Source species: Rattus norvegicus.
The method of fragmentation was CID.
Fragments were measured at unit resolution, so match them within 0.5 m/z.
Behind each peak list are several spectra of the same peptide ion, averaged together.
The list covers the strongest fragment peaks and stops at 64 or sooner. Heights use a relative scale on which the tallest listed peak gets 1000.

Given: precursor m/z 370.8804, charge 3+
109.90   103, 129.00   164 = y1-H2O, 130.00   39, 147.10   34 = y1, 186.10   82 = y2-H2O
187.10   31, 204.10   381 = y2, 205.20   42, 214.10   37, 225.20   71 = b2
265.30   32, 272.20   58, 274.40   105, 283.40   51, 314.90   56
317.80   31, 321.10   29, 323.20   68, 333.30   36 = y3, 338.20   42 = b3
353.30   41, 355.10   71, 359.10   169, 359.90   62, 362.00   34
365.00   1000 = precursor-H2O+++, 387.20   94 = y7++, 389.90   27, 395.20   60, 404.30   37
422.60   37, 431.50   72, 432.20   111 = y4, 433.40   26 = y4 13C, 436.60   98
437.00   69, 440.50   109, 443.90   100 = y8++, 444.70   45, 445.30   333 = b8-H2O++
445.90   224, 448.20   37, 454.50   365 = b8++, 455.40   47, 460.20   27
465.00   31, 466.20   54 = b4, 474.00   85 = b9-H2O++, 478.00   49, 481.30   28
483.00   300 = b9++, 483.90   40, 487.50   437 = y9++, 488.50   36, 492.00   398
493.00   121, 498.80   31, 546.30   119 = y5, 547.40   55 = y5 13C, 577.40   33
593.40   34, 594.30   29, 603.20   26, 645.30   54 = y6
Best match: HSIKVNVEGK
Assignment confidence: firm, 99%
Chemical formula: C48H83N15O15 | Calculated monoisotopic mass: 1109.6193 Da | Bond coverage: 9 of 9 | Residues whose order the peaks leave open: none